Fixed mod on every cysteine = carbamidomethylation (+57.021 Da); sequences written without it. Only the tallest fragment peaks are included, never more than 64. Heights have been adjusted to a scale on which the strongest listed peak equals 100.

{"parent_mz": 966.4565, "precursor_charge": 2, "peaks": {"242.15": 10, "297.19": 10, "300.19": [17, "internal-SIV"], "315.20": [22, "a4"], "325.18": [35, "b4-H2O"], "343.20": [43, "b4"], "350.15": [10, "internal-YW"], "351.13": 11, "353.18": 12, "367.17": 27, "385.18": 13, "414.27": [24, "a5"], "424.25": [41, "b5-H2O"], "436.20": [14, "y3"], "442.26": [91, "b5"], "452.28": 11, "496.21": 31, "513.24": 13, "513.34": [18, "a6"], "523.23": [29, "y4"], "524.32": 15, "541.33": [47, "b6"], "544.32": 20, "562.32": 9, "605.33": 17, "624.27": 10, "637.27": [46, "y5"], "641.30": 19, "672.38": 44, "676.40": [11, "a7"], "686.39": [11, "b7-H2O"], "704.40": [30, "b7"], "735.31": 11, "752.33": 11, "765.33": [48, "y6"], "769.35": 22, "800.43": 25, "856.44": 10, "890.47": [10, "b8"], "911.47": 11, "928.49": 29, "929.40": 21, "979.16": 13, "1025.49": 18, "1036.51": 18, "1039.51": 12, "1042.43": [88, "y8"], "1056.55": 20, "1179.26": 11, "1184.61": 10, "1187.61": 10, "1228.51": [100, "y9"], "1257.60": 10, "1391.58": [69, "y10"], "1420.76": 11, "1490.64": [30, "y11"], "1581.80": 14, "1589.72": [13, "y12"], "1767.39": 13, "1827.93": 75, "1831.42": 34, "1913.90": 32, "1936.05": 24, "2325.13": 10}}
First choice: AASIVVYWNYQNSTCR
Confidence: high
Modifications: only the fixed ones
Formula: C85H126N24O26S
Monoisotopic mass: 1930.8996 Da
Share of listed intensity explained: 53%
Bond coverage: 9 of 15
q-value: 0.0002
Taxon: Achromobacter lyticus
Specificity: one end was not made by the enzyme
Order taken from the database: A1-I4, N9-Y10, T14-R16

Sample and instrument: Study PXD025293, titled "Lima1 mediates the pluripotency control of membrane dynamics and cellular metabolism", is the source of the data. Sample source (organism): Mus musculus. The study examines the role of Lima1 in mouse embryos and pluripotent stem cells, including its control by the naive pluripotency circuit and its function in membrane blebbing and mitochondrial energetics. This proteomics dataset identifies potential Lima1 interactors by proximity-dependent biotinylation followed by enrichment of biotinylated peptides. The peptides result from digestion with trypsin. Acquisition instrument: timsTOF Pro. Fragment m/z values are singly charged equivalents where a charge could be assigned, and as recorded otherwise.